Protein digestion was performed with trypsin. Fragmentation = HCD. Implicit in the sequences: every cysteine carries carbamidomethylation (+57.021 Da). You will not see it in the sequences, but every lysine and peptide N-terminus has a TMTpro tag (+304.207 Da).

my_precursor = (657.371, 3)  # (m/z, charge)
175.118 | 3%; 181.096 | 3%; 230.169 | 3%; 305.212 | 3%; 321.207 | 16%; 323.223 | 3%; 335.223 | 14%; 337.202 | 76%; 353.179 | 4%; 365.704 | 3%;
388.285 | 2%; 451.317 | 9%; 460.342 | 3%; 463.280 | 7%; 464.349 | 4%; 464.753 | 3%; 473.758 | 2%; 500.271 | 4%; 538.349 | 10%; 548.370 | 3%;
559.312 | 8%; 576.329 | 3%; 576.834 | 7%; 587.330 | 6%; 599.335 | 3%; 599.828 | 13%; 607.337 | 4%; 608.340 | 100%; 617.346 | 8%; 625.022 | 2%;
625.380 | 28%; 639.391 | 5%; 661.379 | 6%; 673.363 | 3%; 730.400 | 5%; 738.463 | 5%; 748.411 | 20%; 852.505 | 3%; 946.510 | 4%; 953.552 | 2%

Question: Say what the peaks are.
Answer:
451.317: y1
538.349: y2
625.380: y3
738.463: y4
852.505: y5
953.552: y6
463.280: b2
661.379: b4
748.411: b5
946.510: b7
730.400: b5-18
305.212: cleaved tag

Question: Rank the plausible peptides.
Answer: {"SAPTSPTATNISSK": "very high"}

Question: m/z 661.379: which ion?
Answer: The peak at m/z 661.379 comes from b4, that is, the first 4 residues (SAPT), charge 1+.

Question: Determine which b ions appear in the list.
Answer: b2, b4, b5 and b7.

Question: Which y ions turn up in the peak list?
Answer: y1, y2, y3, y4, y5 and y6.